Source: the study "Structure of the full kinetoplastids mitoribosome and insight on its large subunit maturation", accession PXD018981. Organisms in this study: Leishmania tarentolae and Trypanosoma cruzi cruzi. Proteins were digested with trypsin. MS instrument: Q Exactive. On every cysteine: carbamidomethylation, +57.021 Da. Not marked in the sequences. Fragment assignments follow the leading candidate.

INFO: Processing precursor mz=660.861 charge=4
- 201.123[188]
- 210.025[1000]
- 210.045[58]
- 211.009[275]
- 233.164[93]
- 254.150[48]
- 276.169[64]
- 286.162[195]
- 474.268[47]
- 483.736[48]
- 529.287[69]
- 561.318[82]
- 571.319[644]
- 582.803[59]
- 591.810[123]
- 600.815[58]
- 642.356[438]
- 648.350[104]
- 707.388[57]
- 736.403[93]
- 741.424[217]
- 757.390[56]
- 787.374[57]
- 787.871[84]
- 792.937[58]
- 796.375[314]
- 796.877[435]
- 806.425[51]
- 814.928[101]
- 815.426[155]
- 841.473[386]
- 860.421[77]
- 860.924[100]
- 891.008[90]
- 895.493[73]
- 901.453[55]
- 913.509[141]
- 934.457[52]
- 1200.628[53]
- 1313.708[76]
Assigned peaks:
474.27  y4+
571.32  y5+
286.16  y5++
642.36  y6+
741.42  y7+
913.51  y9+
1200.63  b12+
600.82  b12++
1313.71  b13+
814.93  b16++
895.49  y9-H2O+
591.81  b12-H2O++
648.35  b13-H2O++
201.12  LS internal
815.43  b16++ 13C
Candidate: VGLSDEALRATSLVTDVATVAPEVAR (prob. 90%)
Formula: C113H194N32O40 | Theoretical neutral mass: 2639.4130 Da | Backbone bonds with an ion: 8 of 25 | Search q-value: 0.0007 | From protein: Uncharacterized protein (ECC02_004773, A0A7J6Y819) | Position in protein: 367-392 | Protein's organism: Trypanosoma cruzi | Measured neutral mass: 2639.415 Da | Cleavage: one end was not made by the enzyme